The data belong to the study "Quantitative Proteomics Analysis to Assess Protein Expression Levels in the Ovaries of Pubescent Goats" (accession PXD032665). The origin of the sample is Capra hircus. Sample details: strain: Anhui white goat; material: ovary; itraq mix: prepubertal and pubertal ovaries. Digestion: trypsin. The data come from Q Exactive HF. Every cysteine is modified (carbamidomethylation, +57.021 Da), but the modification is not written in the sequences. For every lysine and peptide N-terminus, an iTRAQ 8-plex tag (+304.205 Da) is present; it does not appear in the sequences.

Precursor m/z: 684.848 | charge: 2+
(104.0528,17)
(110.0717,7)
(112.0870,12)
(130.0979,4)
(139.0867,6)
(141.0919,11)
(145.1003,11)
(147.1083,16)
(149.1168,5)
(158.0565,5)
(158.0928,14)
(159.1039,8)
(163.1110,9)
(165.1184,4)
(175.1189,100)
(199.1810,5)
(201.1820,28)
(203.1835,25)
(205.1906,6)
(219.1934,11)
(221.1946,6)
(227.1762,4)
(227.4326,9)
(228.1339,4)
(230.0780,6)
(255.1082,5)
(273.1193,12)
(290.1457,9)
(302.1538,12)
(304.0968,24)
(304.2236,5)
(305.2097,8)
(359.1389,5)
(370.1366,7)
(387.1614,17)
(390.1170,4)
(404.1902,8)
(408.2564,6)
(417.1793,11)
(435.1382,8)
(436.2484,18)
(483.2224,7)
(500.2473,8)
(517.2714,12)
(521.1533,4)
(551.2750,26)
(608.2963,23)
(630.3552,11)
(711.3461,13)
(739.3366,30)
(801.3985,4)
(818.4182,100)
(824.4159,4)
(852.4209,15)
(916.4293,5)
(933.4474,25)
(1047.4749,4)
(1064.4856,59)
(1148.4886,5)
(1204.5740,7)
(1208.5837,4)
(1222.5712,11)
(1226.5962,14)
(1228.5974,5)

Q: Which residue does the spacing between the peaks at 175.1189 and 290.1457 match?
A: Gap 115.0268: aspartate (D), residue mass 115.0269.

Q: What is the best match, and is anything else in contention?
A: MN[Deamidated]GMLLNDR - 0.99

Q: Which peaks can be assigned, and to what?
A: 175.1189: y1 | 818.4182: y7 | 739.3366: b4 | 551.2750: b2 | 933.4474: y8 | 304.0968: int N[Deamidated]GM | 608.2963: b3 | 436.2484: b1 | 387.1614: y3-NH3 | 104.0528: M immonium | 852.4209: b5 | 158.0928: y1-NH3 | 711.3461: a4 | 273.1193: y2-NH3 | 112.0870: R-NH3 immonium | 302.1538: int GML | 517.2714: y4 | 630.3552: y5 | 417.1793: int N[Deamidated]GML | 290.1457: y2 | 404.1902: y3 | 305.2097: cleaved tag | 500.2473: y4-NH3 | 408.2564: a1 | 230.0780: int ND | 916.4293: y8-NH3 | 199.1810: int LL-CO | 228.1339: int LN | 227.1762: int LL | 801.3985: y7-NH3

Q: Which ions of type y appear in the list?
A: y1, y2, y3, y4, y5, y7 and y8.

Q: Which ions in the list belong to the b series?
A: b1, b2, b3, b4 and b5.

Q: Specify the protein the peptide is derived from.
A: Polyadenylate-binding protein (PABPC4, A0A452F9K1), residues 158 to 166 (not unique: other genes encoding it, 10).

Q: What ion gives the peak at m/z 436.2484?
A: m/z 436.2484 is b1: the first residue (M), charge 1+.